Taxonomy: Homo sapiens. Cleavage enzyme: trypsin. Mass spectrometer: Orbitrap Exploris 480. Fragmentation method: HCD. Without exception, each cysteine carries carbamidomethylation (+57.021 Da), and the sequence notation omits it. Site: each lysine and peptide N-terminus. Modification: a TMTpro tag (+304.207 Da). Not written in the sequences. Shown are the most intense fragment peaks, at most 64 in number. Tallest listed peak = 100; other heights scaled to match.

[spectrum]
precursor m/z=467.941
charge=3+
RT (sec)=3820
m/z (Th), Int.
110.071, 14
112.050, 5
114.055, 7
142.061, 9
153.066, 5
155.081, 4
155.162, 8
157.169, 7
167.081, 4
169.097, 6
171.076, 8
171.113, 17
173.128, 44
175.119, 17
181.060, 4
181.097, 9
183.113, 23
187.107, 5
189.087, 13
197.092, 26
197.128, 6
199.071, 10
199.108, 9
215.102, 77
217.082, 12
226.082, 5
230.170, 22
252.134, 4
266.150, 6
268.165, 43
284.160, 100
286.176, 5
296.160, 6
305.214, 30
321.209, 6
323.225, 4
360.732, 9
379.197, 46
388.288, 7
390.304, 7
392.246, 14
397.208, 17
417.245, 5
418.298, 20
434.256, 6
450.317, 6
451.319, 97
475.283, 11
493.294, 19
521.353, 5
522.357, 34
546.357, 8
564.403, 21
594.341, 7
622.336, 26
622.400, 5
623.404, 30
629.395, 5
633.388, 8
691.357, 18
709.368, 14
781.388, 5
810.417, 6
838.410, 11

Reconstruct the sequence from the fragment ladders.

The precursor sits at m/z 467.941 with charge 3+, so the neutral mass is 1400.801 Da.

Reading the b ions from the N-terminus, with a proton (1.007) as the start:
b1 392.246: +391.239 = S with the terminal +304.21
b2 493.294: +101.048 = T
b3 622.336: +129.042 = E
b4 709.368: +87.032 = S
b5 838.410: +129.042 = E
The last b ion falls 545.39 short of MH+ minus water, which corresponds to a gap that fits K(+304.21) + L/I (order open)

The steps fix STESE[gap 545.39], where a mass stands for residues that they leave open.

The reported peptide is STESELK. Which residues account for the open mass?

LK[TMTpro] accounts for the 545.39 gap (calc. 545.386).
Total: 1400.801 Da calculated, 1400.801 Da from the precursor.

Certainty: confident, 99%
Ion assignments: 451.32 (y1), 305.21 (intact tag), 622.34 (b3), 564.40 (y2), 493.29 (b2), 691.36 (b4-H2O), 392.25 (b1), 709.37 (b4), 475.28 (b2-H2O), 838.41 (b5), 594.34 (a3), 810.42 (a5)